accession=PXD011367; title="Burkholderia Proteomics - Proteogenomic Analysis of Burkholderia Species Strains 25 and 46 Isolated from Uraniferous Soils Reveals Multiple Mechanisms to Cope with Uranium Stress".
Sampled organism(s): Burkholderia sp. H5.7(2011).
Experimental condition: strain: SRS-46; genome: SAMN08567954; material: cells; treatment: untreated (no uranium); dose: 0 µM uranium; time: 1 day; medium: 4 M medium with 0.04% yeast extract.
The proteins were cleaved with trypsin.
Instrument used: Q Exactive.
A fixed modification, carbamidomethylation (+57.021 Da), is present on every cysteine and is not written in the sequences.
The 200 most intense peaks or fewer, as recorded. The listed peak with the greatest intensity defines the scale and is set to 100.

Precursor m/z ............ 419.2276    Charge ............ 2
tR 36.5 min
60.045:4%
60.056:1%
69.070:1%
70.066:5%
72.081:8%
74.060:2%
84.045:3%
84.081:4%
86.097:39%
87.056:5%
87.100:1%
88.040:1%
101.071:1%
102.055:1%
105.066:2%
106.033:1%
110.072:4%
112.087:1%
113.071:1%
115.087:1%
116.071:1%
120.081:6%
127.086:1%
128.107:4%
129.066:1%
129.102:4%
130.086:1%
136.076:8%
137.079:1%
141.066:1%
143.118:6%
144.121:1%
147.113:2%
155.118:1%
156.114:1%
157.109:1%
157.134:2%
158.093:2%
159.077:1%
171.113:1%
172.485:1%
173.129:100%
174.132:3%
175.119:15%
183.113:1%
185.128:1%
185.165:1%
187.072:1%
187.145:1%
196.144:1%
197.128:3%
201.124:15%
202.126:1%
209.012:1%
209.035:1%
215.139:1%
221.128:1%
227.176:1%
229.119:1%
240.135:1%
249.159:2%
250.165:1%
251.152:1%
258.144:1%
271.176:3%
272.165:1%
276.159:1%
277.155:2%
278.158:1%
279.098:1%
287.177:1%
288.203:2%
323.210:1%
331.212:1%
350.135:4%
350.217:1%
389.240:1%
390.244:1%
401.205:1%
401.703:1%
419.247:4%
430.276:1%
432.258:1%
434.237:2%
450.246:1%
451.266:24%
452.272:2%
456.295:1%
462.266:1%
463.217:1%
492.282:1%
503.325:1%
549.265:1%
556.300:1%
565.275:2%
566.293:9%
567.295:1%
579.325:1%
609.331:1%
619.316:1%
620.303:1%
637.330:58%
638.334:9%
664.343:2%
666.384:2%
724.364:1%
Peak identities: 175.119 y1; 288.203 y2; 451.266 y3; 566.293 y4; 637.330 y5; 201.124 b2; 157.109 y1-H2O; 158.093 y1-NH3; 271.176 y2-NH3; 434.237 y3-NH3; 549.265 y4-NH3; 619.316 y5-H2O; 620.303 y5-NH3; 183.113 b2-H2O; 60.045 a1; 173.129 a2; 157.134 internal IA-CO; 159.077 internal AD-CO; 185.128 internal IA; 187.072 internal AD; 249.159 internal YL-CO; 277.155 internal YL; 279.098 internal DY; 350.135 internal ADY; 463.217 internal IADY; 86.097 imm L/I; 88.040 imm D; 112.087 imm R-NH3; 136.076 imm Y; 87.100 imm L/I 13C; 137.079 imm Y 13C; 174.132 a2 13C; 202.126 b2 13C; 250.165 internal YL-CO 13C; 278.158 internal YL 13C; 452.272 y3 13C; 567.295 y4 13C; 638.334 y5 13C
Leading candidate: SIADYLR
Confidence: 99%
Mods: none | Bond coverage: 5 of 6 | Precursor neutral mass: 836.441 Da